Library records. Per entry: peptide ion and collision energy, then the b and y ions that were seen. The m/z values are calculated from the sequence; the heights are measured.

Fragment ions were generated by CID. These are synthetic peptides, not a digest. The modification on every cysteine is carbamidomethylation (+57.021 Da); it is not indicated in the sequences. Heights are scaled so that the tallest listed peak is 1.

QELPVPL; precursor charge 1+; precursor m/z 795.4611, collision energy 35
229.1547 / 0.10 [y2]
258.1085 / 0.01 [b2]
371.1925 / 0.14 [b3]
425.2758 / 0.41 [y4]
468.2453 / 0.03 [b4]
538.3599 / 0.09 [y5]
567.3137 / 1.00 [b5]
664.3665 / 0.28 [b6]

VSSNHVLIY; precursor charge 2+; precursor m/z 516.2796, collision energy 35
182.0812 / 0.34 [y1]
187.1077 / 0.01 [b2]
295.1652 / 0.24 [y2]
369.2007 / 0.03 [b7^2]
408.2493 / 0.05 [y3]
425.7427 / 0.27 [b8^2]
507.3177 / 0.15 [y4]
525.2416 / 0.02 [b5]
624.3100 / 0.04 [b6]
737.3940 / 0.41 [b7]
845.4516 / 0.06 [y7]
850.4781 / 1.00 [b8]
932.4836 / 0.02 [y8]

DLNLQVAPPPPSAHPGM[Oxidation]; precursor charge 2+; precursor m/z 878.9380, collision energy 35
343.1612 / 0.02 [b3]
405.1842 / 0.03 [y8^2]
453.7105 / 0.02 [y9^2]
456.2453 / 0.04 [b4]
457.1864 / 0.03 [y4]
502.2369 / 0.03 [y10^2]
528.2235 / 0.05 [y5]
537.7555 / 0.03 [y11^2]
584.3038 / 0.05 [b5]
587.2897 / 0.02 [y12^2]
615.2555 / 0.02 [y6]
651.3190 / 0.09 [y13^2]
683.3723 / 0.13 [b6]
707.8610 / 0.07 [y14^2]
712.3083 / 0.12 [y7]
719.3779 / 0.05 [b14^2]
754.4094 / 0.40 [b7]
764.8824 / 0.29 [y15^2]
767.9042 / 0.02 [b15^2]
796.4150 / 0.12 [b16^2]
809.3610 / 0.06 [y8]
821.4245 / 0.38 [y16^2]
851.4622 / 0.23 [b8]
906.4138 / 0.05 [y9]
948.5149 / 0.03 [b9]
1003.4666 / 1.00 [y10]
1045.5676 / 0.02 [b10]
1074.5037 / 0.28 [y11]
1142.6205 / 0.01 [b11]
1173.5721 / 0.09 [y12]
1229.6525 / 0.01 [b12]
1300.6896 / 0.02 [b13]
1301.6307 / 0.03 [y13]